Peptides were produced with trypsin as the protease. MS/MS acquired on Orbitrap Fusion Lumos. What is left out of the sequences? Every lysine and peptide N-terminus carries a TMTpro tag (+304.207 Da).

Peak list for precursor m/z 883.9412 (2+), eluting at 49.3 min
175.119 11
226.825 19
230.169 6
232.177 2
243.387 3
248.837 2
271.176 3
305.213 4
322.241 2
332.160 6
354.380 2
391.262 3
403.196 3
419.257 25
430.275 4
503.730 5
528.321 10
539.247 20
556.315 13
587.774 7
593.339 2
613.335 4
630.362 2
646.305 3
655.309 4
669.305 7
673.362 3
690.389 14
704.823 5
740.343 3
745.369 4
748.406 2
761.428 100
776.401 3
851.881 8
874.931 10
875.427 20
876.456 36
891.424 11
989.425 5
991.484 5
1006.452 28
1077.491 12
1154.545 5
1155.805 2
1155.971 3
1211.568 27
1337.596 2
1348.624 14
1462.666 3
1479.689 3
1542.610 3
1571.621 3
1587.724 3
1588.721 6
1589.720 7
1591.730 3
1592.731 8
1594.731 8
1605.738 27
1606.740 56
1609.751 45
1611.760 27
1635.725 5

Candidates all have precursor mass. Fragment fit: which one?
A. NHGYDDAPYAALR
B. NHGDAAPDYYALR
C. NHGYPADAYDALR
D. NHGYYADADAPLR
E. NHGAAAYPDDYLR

(A)
Count of matched b and y ions: 25 for A, 10 for B, 12 for C, 11 for D and 9 for E.

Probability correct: 0.99
Fragment ions: {"175.119": "y1", "430.275": "y4", "593.339": "y5", "690.389": "y6", "761.428": "y7", "876.456": "y8", "991.484": "y9", "1154.545": "y10", "1211.568": "y11", "1348.624": "y12", "419.257": "b1", "556.315": "b2", "613.335": "b3", "776.401": "b4", "891.424": "b5", "1006.452": "b6", "503.730": "b6^2+", "1077.491": "b7", "539.247": "b7^2+", "587.774": "b8^2+", "1337.596": "b9", "669.305": "b9^2+", "704.823": "b10^2+", "1479.689": "b11", "740.343": "b11^2+", "271.176": "y2-17", "673.362": "y6-17", "989.425": "b6-17", "391.262": "a1", "528.321": "a2", "748.406": "a4", "874.931": "parent-18^2+", "875.427": "parent-17^2+", "332.160": "APY internal", "403.196": "APYA internal", "305.213": "tag ion"}